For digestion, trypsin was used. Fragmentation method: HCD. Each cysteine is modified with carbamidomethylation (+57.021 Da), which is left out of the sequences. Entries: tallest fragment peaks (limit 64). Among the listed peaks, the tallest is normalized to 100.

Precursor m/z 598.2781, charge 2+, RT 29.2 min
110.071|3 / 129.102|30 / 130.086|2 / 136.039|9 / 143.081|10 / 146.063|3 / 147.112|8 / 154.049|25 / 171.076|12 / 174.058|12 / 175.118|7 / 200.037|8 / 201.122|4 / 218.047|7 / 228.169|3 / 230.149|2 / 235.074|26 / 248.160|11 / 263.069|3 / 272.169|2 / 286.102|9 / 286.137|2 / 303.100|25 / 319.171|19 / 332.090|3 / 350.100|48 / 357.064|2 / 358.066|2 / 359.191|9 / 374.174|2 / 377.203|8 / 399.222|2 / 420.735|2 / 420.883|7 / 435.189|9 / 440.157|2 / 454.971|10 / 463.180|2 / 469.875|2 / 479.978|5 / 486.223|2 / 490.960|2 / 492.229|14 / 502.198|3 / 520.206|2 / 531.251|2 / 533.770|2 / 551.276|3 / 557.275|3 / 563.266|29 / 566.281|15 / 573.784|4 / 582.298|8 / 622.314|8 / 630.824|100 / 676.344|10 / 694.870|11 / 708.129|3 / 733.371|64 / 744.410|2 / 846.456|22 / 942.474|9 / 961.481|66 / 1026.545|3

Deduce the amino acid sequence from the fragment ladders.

The 2+ precursor at m/z 598.2781 corresponds to a neutral mass of 1194.542 Da.

The y series is read from the C-terminus and starts from water plus a proton (19.018):
y1 147.112: +128.094 = K
y2 248.160: +101.048 = T
y3 377.203: +129.043 = E
y4 492.229: +115.026 = D
y5 563.266: +71.037 = A
y6 676.344: +113.078 = L/I
y7 733.371: +57.027 = G
y8 846.456: +113.085 = L/I
y9 961.481: +115.025 = D
MH+ exceeds the last y ion by 234.07, corresponding to maybe M(+15.99) + S; order not shown

Here is the b series, read from the N-terminus and starting from a proton (1.007):
b2 235.074: +234.067 = maybe M(+15.99) + S; order not shown
b3 350.100: +115.026 = D
b5 520.206: +170.106 = maybe A + V, or G + L/I; order not shown

Result: {234.067}DLGLADETK, incomplete where a mass is shown. Any L could be I.

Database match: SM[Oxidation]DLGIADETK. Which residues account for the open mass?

SM[Oxidation] accounts for the 234.067 gap (calc. 234.067).
Calculated mass 1194.544 Da; observed 1194.542 Da.

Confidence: 0.99
Annotation:
y1-H2O	129.102
y1-NH3	130.086
y1	147.112
b2-CH4SO	171.076
y2-H2O	230.149
b2	235.074
y2	248.160
int M[Oxidation]D	263.069
b3-CH4SO	286.102
int DLG	286.137
b3-H2O	332.090
b3	350.100
y3-H2O	359.191
y3	377.203
int DLGI	399.222
y4	492.229
b5-H2O	502.198
b5	520.206
y5	563.266
precursor-CH4SO++	566.281
y6	676.344
y7	733.371
y8	846.456
y9	961.481